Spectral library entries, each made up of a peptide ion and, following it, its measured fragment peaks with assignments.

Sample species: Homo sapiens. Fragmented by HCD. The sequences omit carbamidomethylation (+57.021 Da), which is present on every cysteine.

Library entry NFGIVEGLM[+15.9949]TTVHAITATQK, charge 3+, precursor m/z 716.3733
120.081	58	Imm-F
129.102	23	y1-H2O
130.065	12	?
130.086	12	y1-NH3
133.086	62	?
136.076	13	?
143.118	18	int GI-CO
147.113	20	y1
171.113	15	int GI
175.084	12	?
175.119	8	?
177.112	23	?
185.164	11	int IV-CO
199.180	9	?
201.124	12	int TV
213.159	7	int IV
217.097	19	?
229.117	14	int VE
234.123	100	a2
245.092	22	b2-NH3
257.161	11	y2-H2O
258.144	17	y2-NH3
260.103	10	?
262.118	99	b2
270.180	8	int GIV
275.171	11	y2
286.139	15	int VEG
302.112	13	b3-NH3
319.139	100	b3
371.228	11	?
376.219	20	y3
387.203	7	?
399.225	8	int GIVE
404.228	12	a4
432.222	17	b4
435.244	8	y8++
447.255	16	y4
548.303	37	y5
627.347	8	y12-CH4SO++
659.344	15	y12++
661.388	17	y6
712.402	18	y14-CH4SO++
712.895	10	?
732.424	32	y7
735.391	8	y14-H2O++
744.396	37	y14++
767.911	8	?
776.917	11	y15-CH4SO++
777.418	19	y15-CH4SO++ 13C
783.377	33	?
799.913	16	y15-H2O++
800.414	20	b15++
808.918	31	y15++
826.452	14	y16-CH4SO++
849.941	7	y16-NH3++
858.452	32	y16++
869.481	55	y8
896.464	25	?
943.507	15	y18++
968.550	21	y9
1069.599	17	y10
1170.643	24	y11
1253.685	13	y12-CH4SO
1317.681	11	y12
Confidence: 0.99

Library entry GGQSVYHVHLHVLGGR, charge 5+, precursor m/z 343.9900
120.081	23	?
128.107	55	?
129.102	25	?
130.086	7	?
133.043	4	?
136.075	17	Imm-Y
137.096	30	?
142.122	5	?
143.118	12	?
147.113	14	?
158.092	6	y1-NH3
158.117	21	?
159.113	6	?
166.086	5	?
169.133	4	?
171.113	5	?
173.128	8	?
175.119	23	y1
196.079	25	?
197.128	12	?
199.180	5	?
201.124	17	?
209.140	7	?
213.105	38	?
215.139	15	?
223.155	5	?
225.123	11	?
226.154	11	?
227.175	5	?
228.134	5	?
237.134	8	?
243.134	10	?
244.165	77	?
249.637	8	?
250.897	5	?
251.152	9	?
272.173	6	?
289.161	31	y3
298.674	4	?
300.156	6	?
301.129	10	?
319.691	4	y6++
325.160	19	?
328.702	38	?
350.218	5	?
375.551	6	y10+++
375.887	7	y10+++ 13C
397.224	7	?
402.244	38	y4
403.238	11	?
414.270	43	?
421.199	5	?
429.906	5	y11+++
430.239	6	y11+++ 13C
444.760	4	y8++
498.265	7	?
501.304	100	?
516.311	22	?
528.773	4	?
530.302	15	?
573.337	6	?
638.372	13	y6
751.455	8	y7
888.519	5	y8
Confidence: 0.90

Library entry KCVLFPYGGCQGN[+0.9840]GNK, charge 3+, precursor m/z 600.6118
110.071	5	?
115.050	4	int GG
120.081	51	Imm-F
129.066	4	?
129.102	44	y1-H2O
130.086	7	y1-NH3
133.043	15	Imm-C(cam)
136.075	23	Imm-Y
147.112	11	y1
173.129	5	?
175.119	9	?
185.165	4	int VL-CO
187.107	9	?
197.128	7	?
197.164	4	?
213.159	4	int VL
215.138	5	?
218.060	4	int GC
226.118	5	?
231.149	10	?
232.111	4	int CV-CO
233.128	32	int PY-CO
240.134	4	?
260.106	11	int CV
261.124	10	int PY
261.157	4	y2
275.080	7	int GGC
279.181	5	?
283.141	4	?
289.098	4	int CQ
289.134	5	b2
297.192	4	?
318.144	7	int PYG
318.178	22	y3
373.190	11	int CVL
388.201	5	b3
389.661	5	y7++
433.203	7	y4
458.199	10	?
488.250	6	?
490.225	21	y5
501.284	21	b4
505.353	4	?
520.259	4	int CVLF
535.270	4	?
549.287	4	?
557.344	10	?
576.739	12	y11++
595.344	7	?
605.267	9	?
618.286	9	y6
620.360	11	a5
631.330	3	b5-NH3
648.353	100	b5
704.351	6	?
706.316	5	?
778.312	8	y7
835.331	15	y8
875.330	6	y9-NH3
892.356	54	y9
904.414	7	?
908.469	4	b7
1055.420	17	y10
1152.478	4	y11
Confidence: 0.99

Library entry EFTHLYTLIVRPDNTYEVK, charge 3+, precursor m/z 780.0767
102.056	21	a1
110.072	92	Imm-H
120.081	51	Imm-F
129.103	77	y1-H2O
130.087	62	y1-NH3
136.076	71	Imm-Y
147.113	100	y1
177.103	16	?
205.097	13	?
211.119	12	int TH-CO
222.088	9	?
223.155	19	int HL-CO
228.171	8	y2-H2O
231.113	10	?
239.114	36	int TH
246.182	80	y2
249.124	45	a2
251.151	27	int HL
259.108	11	b2-H2O
262.119	16	?
277.118	14	b2
300.156	20	?
352.201	17	?
357.216	13	y3-H2O
375.224	9	y3
469.221	25	?
487.233	12	a4
497.214	37	b4-H2O
515.221	28	b4
600.319	15	b10-H2O++
610.301	17	b5-H2O
628.309	26	b5
654.357	21	y16+++
774.076	22	parent-H2O+++
774.414	37	parent-H2O+++ 13C
774.739	14	?
792.350	10	?
855.959	58	y14++
858.439	12	?
874.421	10	?
882.950	8	?
891.971	14	b15-H2O++
892.465	21	b15-NH3++
900.974	13	b15++
912.498	36	y15++
939.407	9	?
959.516	11	?
965.460	14	y8
975.459	12	?
981.029	11	y16++
981.526	14	y16++ 13C
982.507	8	b16++
1038.024	18	b17-H2O++
1047.014	11	b17++
1047.522	18	b17++ 13C
1054.430	29	?
1088.538	14	?
1153.507	17	?
1173.627	11	?
1174.616	9	?
1201.612	10	?
1302.670	16	?
1465.740	33	?
1578.829	18	?
Confidence: 0.99